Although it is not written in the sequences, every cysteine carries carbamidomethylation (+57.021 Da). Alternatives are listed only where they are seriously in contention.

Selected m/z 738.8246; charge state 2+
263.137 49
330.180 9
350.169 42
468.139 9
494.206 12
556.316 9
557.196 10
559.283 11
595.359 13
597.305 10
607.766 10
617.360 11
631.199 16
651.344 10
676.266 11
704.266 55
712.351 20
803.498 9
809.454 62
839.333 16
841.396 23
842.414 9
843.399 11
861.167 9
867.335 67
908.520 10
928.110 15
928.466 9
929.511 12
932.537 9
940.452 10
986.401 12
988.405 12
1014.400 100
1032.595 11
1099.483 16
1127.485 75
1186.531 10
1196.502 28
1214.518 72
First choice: VHCCFYFISPF
Confidence: very high
Runners-up: none
Mods: only the fixed ones; Monoisotopic mass: 1475.6366 Da; Mass error: -1.3 ppm; Intensity explained: 63%; Bond coverage: 6 of 10; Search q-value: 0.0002; Protein: Septin-2 (SEPTIN2, Q15019); Position in protein: 146-156; Precursor neutral mass: 1475.635 Da; Termini: one end was not made by the enzyme; Residues the ladder does not order: V1-C4, P10-F11
Interpreted peaks: 263.137 is y_2 | 350.169 is y_3 | 557.196 is b_4 | 704.266 is b_5 | 867.335 is b_6 | 1014.400 is b_7 | 1127.485 is b_8 | 1214.518 is b_9 | 607.766 is b_9(2+) | 1196.502 is b_9-H2O | 839.333 is a_6 | 986.401 is a_7 | 1099.483 is a_8 | 468.139 is int. CCF | 631.199 is int. CCFY

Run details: The sample was sourced from Homo sapiens. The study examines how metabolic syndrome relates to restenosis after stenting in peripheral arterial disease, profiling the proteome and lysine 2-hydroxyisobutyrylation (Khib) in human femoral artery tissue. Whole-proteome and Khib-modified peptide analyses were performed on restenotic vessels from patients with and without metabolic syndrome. Digestion enzyme: trypsin. The experiment used timsTOF Pro as its mass spectrometer. Where isotope peaks gave a fragment's charge, it was converted to its singly charged m/z.